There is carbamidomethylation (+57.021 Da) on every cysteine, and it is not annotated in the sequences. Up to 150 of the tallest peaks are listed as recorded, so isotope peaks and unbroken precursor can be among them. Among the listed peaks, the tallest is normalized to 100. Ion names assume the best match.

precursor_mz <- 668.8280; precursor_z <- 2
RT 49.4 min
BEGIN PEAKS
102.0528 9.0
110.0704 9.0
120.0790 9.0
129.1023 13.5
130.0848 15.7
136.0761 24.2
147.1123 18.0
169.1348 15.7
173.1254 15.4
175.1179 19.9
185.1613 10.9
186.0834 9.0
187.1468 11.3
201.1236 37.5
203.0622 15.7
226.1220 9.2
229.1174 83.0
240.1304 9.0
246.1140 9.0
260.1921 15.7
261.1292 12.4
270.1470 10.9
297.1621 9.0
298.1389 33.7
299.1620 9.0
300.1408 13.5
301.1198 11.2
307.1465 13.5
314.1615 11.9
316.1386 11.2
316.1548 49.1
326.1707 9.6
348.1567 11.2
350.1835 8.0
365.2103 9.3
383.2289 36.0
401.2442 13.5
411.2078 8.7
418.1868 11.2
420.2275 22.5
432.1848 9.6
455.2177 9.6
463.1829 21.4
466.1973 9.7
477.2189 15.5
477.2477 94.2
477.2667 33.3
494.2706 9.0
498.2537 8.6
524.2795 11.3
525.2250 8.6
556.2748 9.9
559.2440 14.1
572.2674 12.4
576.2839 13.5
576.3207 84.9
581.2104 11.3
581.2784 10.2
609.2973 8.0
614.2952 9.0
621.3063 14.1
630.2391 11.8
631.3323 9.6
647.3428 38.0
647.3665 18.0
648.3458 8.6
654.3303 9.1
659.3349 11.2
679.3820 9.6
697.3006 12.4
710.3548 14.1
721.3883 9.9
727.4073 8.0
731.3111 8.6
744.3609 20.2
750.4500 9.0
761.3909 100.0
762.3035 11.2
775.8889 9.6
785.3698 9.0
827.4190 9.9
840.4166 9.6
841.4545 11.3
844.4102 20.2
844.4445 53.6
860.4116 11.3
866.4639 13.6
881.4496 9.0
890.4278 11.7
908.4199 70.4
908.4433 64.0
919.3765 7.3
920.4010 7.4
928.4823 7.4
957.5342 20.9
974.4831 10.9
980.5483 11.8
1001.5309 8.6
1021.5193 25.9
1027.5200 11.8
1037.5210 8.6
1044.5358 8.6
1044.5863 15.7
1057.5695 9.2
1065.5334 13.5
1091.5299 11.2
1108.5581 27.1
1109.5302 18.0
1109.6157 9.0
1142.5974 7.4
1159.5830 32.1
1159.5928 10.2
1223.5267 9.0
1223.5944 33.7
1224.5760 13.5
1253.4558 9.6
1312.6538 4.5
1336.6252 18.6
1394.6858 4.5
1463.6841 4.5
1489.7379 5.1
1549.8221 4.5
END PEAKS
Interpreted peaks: y1 at 147.1123, y2 at 260.1921, y3 at 420.2275, y4 at 477.2477, y5 at 576.3207, y6 at 647.3428, y7 at 761.3909, y8 at 908.4433, y9 at 1021.5193, y10 at 1108.5581, y11 at 1223.5944, b2 at 229.1174, b3 at 316.1548, b8 at 860.4116, y1-H2O at 129.1023, y1-NH3 at 130.0848, y7-NH3 at 744.3609, y10-NH3 at 1091.5299, y11-CH4SO at 1159.5830, b3-H2O at 298.1389, a2 at 201.1236, int. SLM(ox) at 348.1567, int. DSLM(ox) at 463.1829, y6 iso1 at 648.3458
Putative peptide: IDSLM(ox)NAVGCLK
Reliability: confident
Alternatives: none
Modified residues: oxidation on M5
Chemical formula: C55H97N15O19S2
Cleavages seen: 11 of 11
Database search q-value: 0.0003
Neutral mass: 1335.641 Da

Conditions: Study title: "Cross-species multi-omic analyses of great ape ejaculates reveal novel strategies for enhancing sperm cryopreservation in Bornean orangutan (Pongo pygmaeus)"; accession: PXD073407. Organisms in this study: Pan troglodytes and Pongo pygmaeus. Conditions of this sample: material: sperm cells. Digestion of the proteins employed trypsin. The peptides were measured on Orbitrap Fusion.